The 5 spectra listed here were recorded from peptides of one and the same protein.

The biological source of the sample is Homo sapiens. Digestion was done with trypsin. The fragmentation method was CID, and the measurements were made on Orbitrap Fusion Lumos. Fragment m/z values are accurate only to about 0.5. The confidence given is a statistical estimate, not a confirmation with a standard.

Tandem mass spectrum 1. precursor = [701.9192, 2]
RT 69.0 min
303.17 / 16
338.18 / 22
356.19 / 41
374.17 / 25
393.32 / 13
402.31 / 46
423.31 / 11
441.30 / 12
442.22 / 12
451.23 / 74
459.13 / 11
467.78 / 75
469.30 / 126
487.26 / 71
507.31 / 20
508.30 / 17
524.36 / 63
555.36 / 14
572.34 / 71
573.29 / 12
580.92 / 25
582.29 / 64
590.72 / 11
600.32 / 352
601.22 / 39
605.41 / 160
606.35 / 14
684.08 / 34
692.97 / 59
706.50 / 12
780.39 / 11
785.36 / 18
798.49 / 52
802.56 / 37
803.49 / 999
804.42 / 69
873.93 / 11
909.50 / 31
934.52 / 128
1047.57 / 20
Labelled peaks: 605.41 -> y3 +PGK[TMTpro]; 803.49 -> y5 +PT; 402.31 -> y5++; 934.52 -> y6 +M; 467.78 -> y6++; 1047.57 -> y7 +L; 524.36 -> y7++; 580.92 -> y8++ +L; 356.19 -> b3 +EIL; 469.30 -> b4 +L; 600.32 -> b5 +M; 798.49 -> b7 +PT; 338.18 -> b3-H2O; 582.29 -> b5-H2O; 780.39 -> b7-H2O; 692.97 -> p-H2O++; 601.22 -> b5 iso1; 606.35 -> y3 iso1; 804.42 -> y5 iso1
Assignment: EILLMPTPGK[TMTpro] 99%

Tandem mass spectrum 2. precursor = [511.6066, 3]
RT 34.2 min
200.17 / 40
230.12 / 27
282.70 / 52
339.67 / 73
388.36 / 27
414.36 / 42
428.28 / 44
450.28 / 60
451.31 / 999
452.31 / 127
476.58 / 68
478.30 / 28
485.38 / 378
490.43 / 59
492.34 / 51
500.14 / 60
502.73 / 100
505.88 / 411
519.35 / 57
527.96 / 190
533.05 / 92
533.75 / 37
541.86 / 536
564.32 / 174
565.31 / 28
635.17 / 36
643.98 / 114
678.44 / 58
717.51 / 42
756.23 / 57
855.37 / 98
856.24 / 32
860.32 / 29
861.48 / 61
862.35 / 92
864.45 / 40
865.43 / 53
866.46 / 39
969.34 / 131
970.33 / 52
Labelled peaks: 451.31 -> y1 +K[TMTpro]; 564.32 -> y2 +I; 282.70 -> y2++; 678.44 -> y3 +N; 339.67 -> y3++; 643.98 -> y9++; 717.51 -> y10++ +M[Oxidation]; 756.23 -> b7; 855.37 -> b8 +V; 428.28 -> b8++; 969.34 -> b9 +N; 485.38 -> b9++; 541.86 -> b10++ +I; 533.05 -> b10-H2O++ or b10-NH3++; 505.88 -> p-H2O+++; 452.31 -> y1 iso1; 565.31 -> y2 iso1; 856.24 -> b8 iso1; 970.33 -> b9 iso1
Assignment: VM[Oxidation]EGHGEVNIK[TMTpro] 98%

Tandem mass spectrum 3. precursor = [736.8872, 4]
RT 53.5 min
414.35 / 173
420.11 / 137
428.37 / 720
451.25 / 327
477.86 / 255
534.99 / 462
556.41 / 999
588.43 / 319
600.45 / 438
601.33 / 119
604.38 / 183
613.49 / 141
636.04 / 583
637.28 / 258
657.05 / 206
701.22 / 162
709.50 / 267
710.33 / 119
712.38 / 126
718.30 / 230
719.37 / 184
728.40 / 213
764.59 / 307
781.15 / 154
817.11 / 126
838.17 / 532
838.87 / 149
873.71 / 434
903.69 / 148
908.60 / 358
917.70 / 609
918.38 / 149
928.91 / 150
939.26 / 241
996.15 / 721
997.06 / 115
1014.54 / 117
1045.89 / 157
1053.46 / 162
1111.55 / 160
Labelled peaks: 451.25 -> y1 +K[TMTpro]; 588.43 -> y2 +H; 1111.55 -> y7; 556.41 -> y7++; 613.49 -> y8++ +N; 657.05 -> y9++ +S; 764.59 -> y11++ +SQ; 838.17 -> y12++ +F; 873.71 -> y13++ +A; 939.26 -> y14++ +M; 996.15 -> y15++ +N; 1045.89 -> y16++ +V; 781.15 -> y19+++ +GGH; 604.38 -> b3 +[TMTpro]-AVE; 718.30 -> b5 +GG; 428.37 -> b6++ +H; 477.86 -> b7++ +V; 534.99 -> b8++ +N; 600.45 -> b9++ +M; 636.04 -> b10++ +A; 709.50 -> b11++ +F; 817.11 -> b13++ +SQ; 908.60 -> b15-H2O++; 917.70 -> b15++ or y5; 1014.54 -> y6 or b17++
Assignment: [TMTpro]-AVEGGHVNMAFSQSNPPSELHK[TMTpro] 99%

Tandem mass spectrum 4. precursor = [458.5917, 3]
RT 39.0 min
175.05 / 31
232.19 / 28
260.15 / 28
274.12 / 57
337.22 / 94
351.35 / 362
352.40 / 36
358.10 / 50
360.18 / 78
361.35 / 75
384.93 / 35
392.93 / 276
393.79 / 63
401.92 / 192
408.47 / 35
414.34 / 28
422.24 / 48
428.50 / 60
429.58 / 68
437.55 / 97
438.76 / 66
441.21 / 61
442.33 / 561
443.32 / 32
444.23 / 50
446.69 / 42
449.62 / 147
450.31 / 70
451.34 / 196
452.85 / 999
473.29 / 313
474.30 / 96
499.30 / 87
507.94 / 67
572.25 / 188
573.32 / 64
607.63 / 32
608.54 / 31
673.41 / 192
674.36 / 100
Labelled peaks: 175.05 -> y1 +R; 232.19 -> y2 +G; 360.18 -> y3 +Q; 473.29 -> y4 +L; 337.22 -> y6++ +TV; 442.33 -> b1 +[TMTpro]-H; 499.30 -> b2 +G; 351.35 -> b3++ +W[Oxidation]; 401.92 -> b4++ +T; 451.34 -> b5++ +V; 507.94 -> b6++ +L; 392.93 -> b4-H2O++; 414.34 -> a1; 572.25 -> y5 or b7++; 673.41 -> y6 or a3; 452.85 -> p-H2O+++; 443.32 -> b1 iso1; 474.30 -> y4 iso1
Assignment: [TMTpro]-HGW[Oxidation]TVLQGR 85%; or [TMTpro]-H[Oxidation]GWTVLQGR 5%
The peaks do not settle the modification site.

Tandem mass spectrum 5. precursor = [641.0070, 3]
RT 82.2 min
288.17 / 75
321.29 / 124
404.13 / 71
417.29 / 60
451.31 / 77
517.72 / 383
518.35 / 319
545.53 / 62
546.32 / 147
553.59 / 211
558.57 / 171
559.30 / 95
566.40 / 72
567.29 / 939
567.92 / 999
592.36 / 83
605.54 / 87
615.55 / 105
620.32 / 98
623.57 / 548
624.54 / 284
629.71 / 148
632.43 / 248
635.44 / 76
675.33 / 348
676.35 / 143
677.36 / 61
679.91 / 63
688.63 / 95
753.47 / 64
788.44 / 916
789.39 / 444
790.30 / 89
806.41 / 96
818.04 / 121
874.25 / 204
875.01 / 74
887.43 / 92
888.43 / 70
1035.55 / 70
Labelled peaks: 288.17 -> y2 +IR; 417.29 -> y3 +E; 546.32 -> y4 +E; 675.33 -> y5 +E; 788.44 -> y6 +I; 887.43 -> y7 +V; 404.13 -> b1 +[TMTpro]-V; 620.32 -> b3 +CI; 806.41 -> b5 +GE; 517.72 -> b7++ +NN; 567.29 -> b8++ +V; 688.63 -> b10++ +IE; 874.25 -> b13++ +EEI; 592.36 -> a3; 558.57 -> y9++ or b8-H2O++; 676.35 -> y5 iso1; 789.39 -> y6 iso1
Assignment: [TMTpro]-VCIGENNVIEEEIR 99%

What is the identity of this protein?
ALK tyrosine kinase receptor (ALK, Q9UM73).